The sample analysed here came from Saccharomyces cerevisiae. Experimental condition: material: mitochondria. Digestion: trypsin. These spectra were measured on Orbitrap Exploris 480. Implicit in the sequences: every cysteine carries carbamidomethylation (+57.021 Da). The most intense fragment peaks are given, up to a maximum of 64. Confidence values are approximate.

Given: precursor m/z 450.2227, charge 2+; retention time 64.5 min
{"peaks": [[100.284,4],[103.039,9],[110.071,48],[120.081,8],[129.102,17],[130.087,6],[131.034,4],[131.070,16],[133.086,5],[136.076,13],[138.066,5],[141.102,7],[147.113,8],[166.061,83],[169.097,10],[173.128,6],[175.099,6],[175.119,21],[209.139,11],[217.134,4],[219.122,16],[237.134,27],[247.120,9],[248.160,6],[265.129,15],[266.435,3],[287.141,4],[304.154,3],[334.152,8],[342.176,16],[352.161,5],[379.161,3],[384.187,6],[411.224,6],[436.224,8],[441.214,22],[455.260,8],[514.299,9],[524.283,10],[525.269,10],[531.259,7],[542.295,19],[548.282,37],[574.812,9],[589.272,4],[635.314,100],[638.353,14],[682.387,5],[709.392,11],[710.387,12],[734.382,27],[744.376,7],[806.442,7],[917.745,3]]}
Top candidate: [Formyl]-HVSPFER
Estimated probability: 0.90
Close rivals: none in contention
PTMs: formylation on the N-terminus
Molecular formula: C40H58N12O12
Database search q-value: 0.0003
Protein match: Meiotic sister-chromatid recombination protein 6, mitochondrial (MSC6, Q08818)
Location: 50-56
Protein's organism: Saccharomyces cerevisiae
Precursor neutral mass: 898.431 Da
Annotation: y1 175.119, y4 548.282, y5 635.314, y6 734.382, b1 166.061, b2 265.129, b3 352.161, y4-17 531.259, b2-18 247.120, b3-18 334.152, a1 138.066, a2 237.134, precursor-18^2+ 441.214, imm H 110.071, imm F 120.081